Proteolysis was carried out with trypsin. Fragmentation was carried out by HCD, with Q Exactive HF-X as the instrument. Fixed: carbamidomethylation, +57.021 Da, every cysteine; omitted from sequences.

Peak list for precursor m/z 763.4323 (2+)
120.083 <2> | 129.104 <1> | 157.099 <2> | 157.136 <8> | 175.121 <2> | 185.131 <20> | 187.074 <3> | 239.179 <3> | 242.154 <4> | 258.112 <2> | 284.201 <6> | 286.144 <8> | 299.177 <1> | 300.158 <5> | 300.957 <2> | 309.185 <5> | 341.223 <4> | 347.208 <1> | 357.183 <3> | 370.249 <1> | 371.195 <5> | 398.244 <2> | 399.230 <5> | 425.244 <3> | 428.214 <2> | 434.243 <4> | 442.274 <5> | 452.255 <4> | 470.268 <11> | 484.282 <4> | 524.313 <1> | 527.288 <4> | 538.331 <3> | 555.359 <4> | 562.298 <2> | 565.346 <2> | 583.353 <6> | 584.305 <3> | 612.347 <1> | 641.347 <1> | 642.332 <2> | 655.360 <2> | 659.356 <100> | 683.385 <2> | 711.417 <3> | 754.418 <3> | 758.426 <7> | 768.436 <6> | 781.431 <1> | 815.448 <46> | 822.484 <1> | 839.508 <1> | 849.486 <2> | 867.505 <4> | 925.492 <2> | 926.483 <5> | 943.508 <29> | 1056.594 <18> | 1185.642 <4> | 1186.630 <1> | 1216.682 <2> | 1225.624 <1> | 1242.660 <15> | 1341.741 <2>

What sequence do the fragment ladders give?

The precursor ion (m/z 763.4323, charge 2+) has a neutral mass of 1524.850 Da.

The y ions, taken from the C-terminus, build up from water plus a proton (19.018):
y1 175.121: +156.103 = R
y3 347.208: +172.087 = maybe A + T; order not shown
y4 434.243: +87.035 = S
y? 562.298: +128.055 = maybe Q, or A + G; order not shown
y? 659.356: +97.058 = P
y? 758.426: +99.070 = V
y? 815.448: +57.022 = G
y? 943.508: +128.060 = Q
y? 1056.594: +113.086 = L/I
y? 1185.642: +129.048 = E
y? 1242.660: +57.018 = G
y? 1341.741: +99.081 = V
How far from the last y ion to MH+? 184.12 = maybe A + L/I; order not shown

With a proton (1.007) as the starting point, the b ladder from the N-terminus reads:
b2 185.131: +184.124 = maybe A + L/I; order not shown
b3 284.201: +99.070 = V
b4 341.223: +57.022 = G
b5 470.268: +129.045 = E
b6 583.353: +113.085 = L/I
b7 711.417: +128.064 = Q
b8 768.436: +57.019 = G
b9 867.505: +99.069 = V

These singly charged ions give only part of the sequence: [gap 184.124]VGELQGVP[gap 128.055]S[gap 172.087]R. Each L may be isoleucine.

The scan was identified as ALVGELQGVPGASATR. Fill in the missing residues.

AL accounts for the 184.124 gap (calc. 184.121).
GA accounts for the 128.055 gap (calc. 128.059).
AT accounts for the 172.087 gap (calc. 172.085).
Calculated mass 1524.826 Da; observed 1524.850 Da.

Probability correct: 99%
Labelled peaks: 659.356 (y7), 815.448 (y9), 943.508 (y10), 185.131 (b2), 1056.594 (y11), 1242.660 (y13), 470.268 (b5), 157.136 (a2), 286.144 (VGE internal), 758.426 (y8), 583.353 (b6), 768.436 (b8), 284.201 (b3), 442.274 (a5), 926.483 (y10-NH3), 371.195 (ELQ internal), 399.230 (LVGE internal), 300.158 (GEL internal), 341.223 (b4), 434.243 (y4), 1185.642 (y12), 452.255 (b5-H2O), 242.154 (LQ internal), 867.505 (b9), 555.359 (a6), 754.418 (prec-H2O 2+), 187.074 (GE internal), 711.417 (b7), 175.121 (y1), 157.099 (VG internal), 562.298 (y6), 642.332 (y7-NH3), 1341.741 (y14), 565.346 (b6-H2O), 398.244 (LQGV internal), 925.492 (y10-H2O), 839.508 (a9), 347.208 (y3), 299.177 (LQG internal), 641.347 (y7-H2O), 129.104 (VG-CO internal), 1225.624 (y13-NH3)